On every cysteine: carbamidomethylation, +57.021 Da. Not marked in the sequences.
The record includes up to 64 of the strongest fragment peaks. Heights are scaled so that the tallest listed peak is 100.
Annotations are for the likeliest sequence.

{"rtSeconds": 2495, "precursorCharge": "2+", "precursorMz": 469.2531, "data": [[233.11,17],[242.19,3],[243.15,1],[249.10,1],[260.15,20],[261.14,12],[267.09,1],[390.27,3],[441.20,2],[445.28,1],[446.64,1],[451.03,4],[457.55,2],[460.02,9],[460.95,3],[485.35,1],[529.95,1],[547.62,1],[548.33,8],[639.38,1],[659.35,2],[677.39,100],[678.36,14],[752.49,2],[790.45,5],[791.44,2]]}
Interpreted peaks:
233.11: a2
242.19: y2-H2O
260.15: y2
261.14: b2
390.27: b3
460.02: prec-H2O(2+)
548.33: y5
677.39: y6
678.36: b6
790.45: y7
ID: FIESSNIK
Conf.: confident
Formula: C42H68N10O14; Calculated monoisotopic mass: 936.4916 Da; Explained intensity: 88%; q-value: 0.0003; Taxon: Staphylococcus aureus; Measured neutral mass: 936.492 Da

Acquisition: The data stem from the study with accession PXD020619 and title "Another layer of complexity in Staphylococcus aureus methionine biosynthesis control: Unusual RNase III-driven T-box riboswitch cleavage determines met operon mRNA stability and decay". Organism: Staphylococcus aureus subsp. aureus str. Newman. Proteins were digested with trypsin. Fragmentation | CID. Fragment tolerance: 0.5 m/z.